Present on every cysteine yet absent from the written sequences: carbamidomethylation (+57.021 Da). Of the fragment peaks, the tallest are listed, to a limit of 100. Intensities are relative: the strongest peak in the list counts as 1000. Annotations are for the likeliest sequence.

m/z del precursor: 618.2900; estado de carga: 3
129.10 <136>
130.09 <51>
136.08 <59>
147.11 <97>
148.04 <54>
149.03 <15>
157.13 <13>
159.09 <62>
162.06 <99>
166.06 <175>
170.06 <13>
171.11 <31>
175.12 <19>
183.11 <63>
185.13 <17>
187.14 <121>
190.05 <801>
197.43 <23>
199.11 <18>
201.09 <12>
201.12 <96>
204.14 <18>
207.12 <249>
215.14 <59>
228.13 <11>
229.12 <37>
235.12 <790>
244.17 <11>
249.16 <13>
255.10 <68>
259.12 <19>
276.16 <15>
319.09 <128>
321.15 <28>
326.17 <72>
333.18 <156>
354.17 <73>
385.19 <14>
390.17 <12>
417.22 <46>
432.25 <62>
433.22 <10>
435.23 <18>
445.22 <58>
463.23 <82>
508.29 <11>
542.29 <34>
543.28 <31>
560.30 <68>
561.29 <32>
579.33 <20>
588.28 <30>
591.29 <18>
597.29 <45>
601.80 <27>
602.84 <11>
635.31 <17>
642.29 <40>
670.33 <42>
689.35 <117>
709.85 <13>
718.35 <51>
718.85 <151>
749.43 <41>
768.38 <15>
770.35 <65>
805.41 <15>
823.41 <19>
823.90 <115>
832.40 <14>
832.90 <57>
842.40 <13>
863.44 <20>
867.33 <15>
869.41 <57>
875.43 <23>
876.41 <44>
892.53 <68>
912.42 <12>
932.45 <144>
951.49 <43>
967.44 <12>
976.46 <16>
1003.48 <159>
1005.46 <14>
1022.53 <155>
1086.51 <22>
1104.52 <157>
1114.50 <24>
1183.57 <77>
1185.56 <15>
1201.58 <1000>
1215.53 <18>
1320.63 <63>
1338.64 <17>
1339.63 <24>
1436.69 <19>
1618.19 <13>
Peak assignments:
y1	147.11
y2	276.16
y3	333.18
y4	432.25
y5	560.30
y6	689.35
y7	875.43
y8	932.45
y9	1003.48
y10	1104.52
y11	1201.58
y12	1338.64
y13++	718.35
y15++	832.40
b1	190.05
b2	319.09
y1-H2O	129.10
y1-NH3	130.09
y5-H2O	542.29
y5-NH3	543.28
y10-H2O	1086.51
y11-H2O	1183.57
y12-H2O	1320.63
y13-NH3++	709.85
y15-H2O++	823.41
y15-NH3++	823.90
b2-CH4SO	255.10
b3-CH4SO	354.17
b5-CH4SO	588.28
a1	162.06
a3	390.17
internal-PT-CO	171.11
internal-PT	199.11
internal-EV-CO	201.12
internal-PH-CO	207.12
internal-QV	228.13
internal-EV	229.12
internal-PH	235.12
internal-EVP	326.17
internal-PHPT	433.22
internal-EVPH	463.23
internal-PTAGWE	642.29
immonium W	159.09
Likeliest peptide: (+42.01)-M(+15.99)EVPHPTAGWEQVGEK (0.99)
Backbone bonds with an ion: 15 of 15
From protein: Probable vacuolar protein sorting-associated protein 16 homolog (SMACR_00085, A0A8S8ZK09)
Residues: 2-17
Species: Sordaria macrospora
Neutral mass: 1851.848 Da
Stretches of unproven order: none
Likely interfering peptide: TIASDGIAGLYR (2+), giving y1 175.12, b2 215.14, y5 579.33, y7 749.43, y9 951.49, y10 1022.53

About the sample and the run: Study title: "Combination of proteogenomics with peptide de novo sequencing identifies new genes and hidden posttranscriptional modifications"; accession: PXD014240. The sample was sourced from Sordaria macrospora. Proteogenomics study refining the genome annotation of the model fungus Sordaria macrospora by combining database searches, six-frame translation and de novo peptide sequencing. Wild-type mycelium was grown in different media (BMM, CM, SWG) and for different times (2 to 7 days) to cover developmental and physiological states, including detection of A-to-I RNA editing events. Sample conditions: strain: R19027 (wild type); genotype: wild type; genome: PRJNA391581; material: mycelium; time: 7 days; medium: BMM liquid medium; method: trypsin digestion, pH 8. Enzymatic digestion was performed using trypsin.